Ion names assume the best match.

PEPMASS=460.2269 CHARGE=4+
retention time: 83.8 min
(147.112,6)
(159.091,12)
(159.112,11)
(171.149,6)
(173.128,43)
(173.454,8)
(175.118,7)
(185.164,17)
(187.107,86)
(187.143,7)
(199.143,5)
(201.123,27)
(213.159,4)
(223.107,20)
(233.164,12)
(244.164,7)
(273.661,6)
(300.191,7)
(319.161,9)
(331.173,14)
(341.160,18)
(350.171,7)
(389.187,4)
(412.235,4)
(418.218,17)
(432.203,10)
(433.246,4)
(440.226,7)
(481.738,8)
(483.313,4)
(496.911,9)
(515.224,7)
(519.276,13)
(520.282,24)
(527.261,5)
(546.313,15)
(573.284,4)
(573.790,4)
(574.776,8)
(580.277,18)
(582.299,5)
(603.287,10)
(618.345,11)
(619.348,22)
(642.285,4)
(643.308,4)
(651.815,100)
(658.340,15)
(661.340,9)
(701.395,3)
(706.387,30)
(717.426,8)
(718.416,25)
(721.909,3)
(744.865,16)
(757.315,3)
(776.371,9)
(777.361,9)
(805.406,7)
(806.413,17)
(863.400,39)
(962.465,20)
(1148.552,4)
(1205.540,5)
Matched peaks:
175.118 y1
418.218 y3
546.313 y4
273.661 y4++
661.340 y5
331.173 y5++
776.371 y6
863.400 y7
432.203 y7++
962.465 y8
481.738 y8++
1148.552 y9
574.776 y9++
603.287 y10++
651.815 y11++
744.865 y12++
496.911 y12+++
580.277 y14+++
187.107 b2
350.171 b3
159.112 a2
341.160 internal-PGW
440.226 internal-PGWV
527.261 internal-K[Carboxymethyl]PGW
642.285 internal-PGWVSD
159.091 imm(W)
Proposed sequence: VSYK[Carboxymethyl]PGWVSDDKGWR
ID confidence: 0.75
Next best: none

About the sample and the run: The enzyme used for digestion was trypsin. Analysis was carried out on Orbitrap Fusion.